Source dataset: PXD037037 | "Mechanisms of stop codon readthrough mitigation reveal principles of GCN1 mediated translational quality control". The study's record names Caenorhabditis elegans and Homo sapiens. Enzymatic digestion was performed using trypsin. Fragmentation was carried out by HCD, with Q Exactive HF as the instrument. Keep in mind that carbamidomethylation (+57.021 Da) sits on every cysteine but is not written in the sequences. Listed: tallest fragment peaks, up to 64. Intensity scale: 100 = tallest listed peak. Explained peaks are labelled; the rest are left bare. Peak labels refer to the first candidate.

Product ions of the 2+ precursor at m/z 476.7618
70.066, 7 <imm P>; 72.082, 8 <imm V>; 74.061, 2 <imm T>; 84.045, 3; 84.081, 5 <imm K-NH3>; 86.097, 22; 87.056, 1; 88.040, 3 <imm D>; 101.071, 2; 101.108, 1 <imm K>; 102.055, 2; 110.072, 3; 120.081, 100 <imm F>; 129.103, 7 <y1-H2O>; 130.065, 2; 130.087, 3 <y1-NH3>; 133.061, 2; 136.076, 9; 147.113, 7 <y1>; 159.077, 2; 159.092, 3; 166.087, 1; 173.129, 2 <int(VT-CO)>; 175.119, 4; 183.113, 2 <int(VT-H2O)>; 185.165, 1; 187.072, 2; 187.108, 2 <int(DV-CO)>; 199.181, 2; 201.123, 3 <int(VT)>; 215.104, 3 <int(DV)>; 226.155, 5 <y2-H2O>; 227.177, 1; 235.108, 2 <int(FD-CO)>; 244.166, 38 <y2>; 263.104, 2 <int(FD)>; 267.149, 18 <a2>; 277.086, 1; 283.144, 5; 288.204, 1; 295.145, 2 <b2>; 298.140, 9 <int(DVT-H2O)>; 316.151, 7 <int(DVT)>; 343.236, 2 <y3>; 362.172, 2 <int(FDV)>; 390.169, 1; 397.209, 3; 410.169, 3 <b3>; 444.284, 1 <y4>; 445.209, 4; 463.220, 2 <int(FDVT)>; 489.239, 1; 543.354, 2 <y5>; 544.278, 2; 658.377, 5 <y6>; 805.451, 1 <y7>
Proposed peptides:
  FFDVTVPK [99%]
Molecular formula: C47H69N9O12; Calculated mass: 951.5066 Da; Share of listed intensity explained: 76%; Backbone bonds with an ion: 7 of 7; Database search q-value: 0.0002; Precursor neutral mass: 951.509 Da; Order taken from the database: none